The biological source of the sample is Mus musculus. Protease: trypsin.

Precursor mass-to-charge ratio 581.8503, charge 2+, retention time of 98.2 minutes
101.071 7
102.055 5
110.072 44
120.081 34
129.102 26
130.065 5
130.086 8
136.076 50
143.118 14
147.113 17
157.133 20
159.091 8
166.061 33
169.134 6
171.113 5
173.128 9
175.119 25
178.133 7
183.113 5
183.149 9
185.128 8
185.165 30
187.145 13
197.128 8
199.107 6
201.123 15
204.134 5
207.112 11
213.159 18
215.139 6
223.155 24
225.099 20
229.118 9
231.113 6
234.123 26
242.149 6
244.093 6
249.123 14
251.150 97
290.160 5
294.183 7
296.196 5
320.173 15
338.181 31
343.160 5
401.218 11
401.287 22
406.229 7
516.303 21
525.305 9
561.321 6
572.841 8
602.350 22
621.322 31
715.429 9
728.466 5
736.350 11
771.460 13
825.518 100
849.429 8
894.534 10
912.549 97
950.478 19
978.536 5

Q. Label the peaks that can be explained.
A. 110.072 imm(H), 169.134 int. PV-CO, 175.119 y1, 185.165 int. VI-CO, 197.128 int. PV, 201.123 int. ID-CO, 213.159 int. VI, 223.155 a2, 225.099 int. HS, 229.118 int. ID, 251.150 b2, 320.173 b3-H2O, 338.181 b3, 401.287 y3, 525.305 y9²⁺, 572.841 precursor-H2O²⁺, 728.466 y6, 825.518 y7, 894.534 y8-H2O, 912.549 y8

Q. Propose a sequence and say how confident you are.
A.
* LHSPVIDLLR (99%)

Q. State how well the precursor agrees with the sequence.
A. Against the calculated m/z of 581.8508, the error is -0.8 ppm.